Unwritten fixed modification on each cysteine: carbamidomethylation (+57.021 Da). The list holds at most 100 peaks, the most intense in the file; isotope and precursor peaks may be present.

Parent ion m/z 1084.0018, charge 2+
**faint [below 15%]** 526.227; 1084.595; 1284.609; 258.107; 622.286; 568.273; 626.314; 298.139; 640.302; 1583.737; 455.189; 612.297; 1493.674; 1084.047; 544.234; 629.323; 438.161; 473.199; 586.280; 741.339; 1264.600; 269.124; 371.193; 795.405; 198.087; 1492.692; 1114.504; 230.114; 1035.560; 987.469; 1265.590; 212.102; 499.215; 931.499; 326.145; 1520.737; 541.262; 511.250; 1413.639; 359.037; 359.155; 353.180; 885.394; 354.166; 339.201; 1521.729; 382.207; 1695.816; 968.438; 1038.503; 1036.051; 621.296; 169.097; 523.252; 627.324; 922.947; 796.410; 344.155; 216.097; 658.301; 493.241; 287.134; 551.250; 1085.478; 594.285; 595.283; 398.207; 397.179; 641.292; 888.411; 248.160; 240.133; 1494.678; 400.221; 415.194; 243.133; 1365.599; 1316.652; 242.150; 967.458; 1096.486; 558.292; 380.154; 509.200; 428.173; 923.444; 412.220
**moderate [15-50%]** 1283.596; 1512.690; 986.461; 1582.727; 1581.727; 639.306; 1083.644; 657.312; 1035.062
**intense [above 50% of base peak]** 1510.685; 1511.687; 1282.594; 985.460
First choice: GGTQELAPMPAEPFDNTTYK
How sure: very strong, 99%
Modifications: none | Molecular formula: C95H143N23O33S | Monoisotopic mass: 2165.9939 Da | Precursor mass error: -2.3 ppm | Intensity explained: 71% | Bonds covered: 12 of 19 | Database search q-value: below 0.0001 | From protein: NADH dehydrogenase [ubiquinone] flavoprotein 3, mitochondrial isoform a (NDUFV3, H9FUU3) | Position in protein: 418-437 | Neutral mass: 2165.989 Da
Fragment matches: internal AP = 169.097 | b(3)-H2O = 198.087 | internal TQ-H2O = 212.102 | b(3) = 216.097 | internal TQ = 230.114 | internal EL = 243.133 | internal QE = 258.107 | internal GTQ-H2O = 269.124 | internal GTQ = 287.134 | internal PAE = 298.139 | b(4)-H2O = 326.145 | b(4) = 344.155 | internal QEL-H2O = 353.180 | internal TQE = 359.155 | internal QEL = 371.193 | b(5)-H2O = 455.189 | b(5) = 473.199 | b(6)-H2O = 568.273 | b(6) = 586.280 | y(5) = 626.314 | a(7) = 629.323 | b(7)-H2O = 639.306 | b(7)-NH3 = 640.302 | b(7) = 657.312 | y(6) = 741.339 | y(7) = 888.411 | y(8)-H2O = 967.458 | y(8)-NH3 = 968.438 | y(8) = 985.460 | y(8) M+1 = 986.461 | y(8) M+2 = 987.469 | y(9)-H2O = 1096.486 | y(9) = 1114.504 | y(11) = 1282.594 | y(11) M+1 = 1283.596 | y(11) M+2 = 1284.609 | y(12) = 1413.639 | y(13)-H2O = 1492.692 | y(13)-NH3 = 1493.674 | y(13)-NH3 M+1 = 1494.678 | y(13) = 1510.685 | y(13) M+1 = 1511.687 | y(13) M+2 = 1512.690 | y(14) = 1581.727 | y(14) M+1 = 1582.727 | y(14) M+2 = 1583.737

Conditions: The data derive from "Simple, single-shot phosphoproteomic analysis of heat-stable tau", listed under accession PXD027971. The study covers Macaca mulatta and Rattus norvegicus. The sample: material: dorsolateral prefrontal cortex; time: 15.5 years of age; age group: young; extract: heat-stable fraction, total lysate (unenriched). The proteins underwent trypsin digestion. Which instrument? Q Exactive.